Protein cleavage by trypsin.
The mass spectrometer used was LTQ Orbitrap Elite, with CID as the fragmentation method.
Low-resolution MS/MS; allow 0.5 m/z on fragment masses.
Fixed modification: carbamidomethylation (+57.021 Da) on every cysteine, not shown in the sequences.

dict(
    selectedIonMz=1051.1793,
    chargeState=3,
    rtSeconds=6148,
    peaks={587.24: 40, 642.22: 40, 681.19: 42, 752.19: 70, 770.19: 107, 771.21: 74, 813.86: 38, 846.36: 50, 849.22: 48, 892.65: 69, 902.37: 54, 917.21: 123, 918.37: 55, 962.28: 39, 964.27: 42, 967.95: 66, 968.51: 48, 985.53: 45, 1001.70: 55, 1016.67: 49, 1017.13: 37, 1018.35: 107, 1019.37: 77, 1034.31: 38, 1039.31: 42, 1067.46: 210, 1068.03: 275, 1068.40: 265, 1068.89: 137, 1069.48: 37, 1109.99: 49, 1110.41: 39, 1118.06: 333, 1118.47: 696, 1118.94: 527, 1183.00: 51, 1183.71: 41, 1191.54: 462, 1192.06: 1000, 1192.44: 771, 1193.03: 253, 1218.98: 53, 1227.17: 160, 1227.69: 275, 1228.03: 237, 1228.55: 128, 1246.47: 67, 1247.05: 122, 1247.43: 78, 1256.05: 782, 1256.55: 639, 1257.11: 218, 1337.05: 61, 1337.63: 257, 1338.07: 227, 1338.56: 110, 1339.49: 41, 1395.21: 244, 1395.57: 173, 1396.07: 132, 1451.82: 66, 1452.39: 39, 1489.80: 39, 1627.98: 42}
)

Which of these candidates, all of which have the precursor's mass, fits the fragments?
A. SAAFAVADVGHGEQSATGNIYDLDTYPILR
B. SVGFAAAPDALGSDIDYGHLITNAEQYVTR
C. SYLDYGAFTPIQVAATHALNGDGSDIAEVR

Answer: C
Compare the matched b and y ions: 1 for A, 0 for B and 17 for C.

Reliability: 98%
Fragment matches: {"1192.06": "y23^2", "1256.05": "y25^2", "1118.47": "y22^2", "1337.63": "y26^2", "1067.46": "y21^2 or b20^2", "1227.17": "y24^2", "917.21": "b8", "1247.05": "y25-18^2 or y25-17^2", "770.19": "b7", "1018.35": "y10 or b9", "846.36": "y8", "849.22": "y17^2", "587.24": "y5"}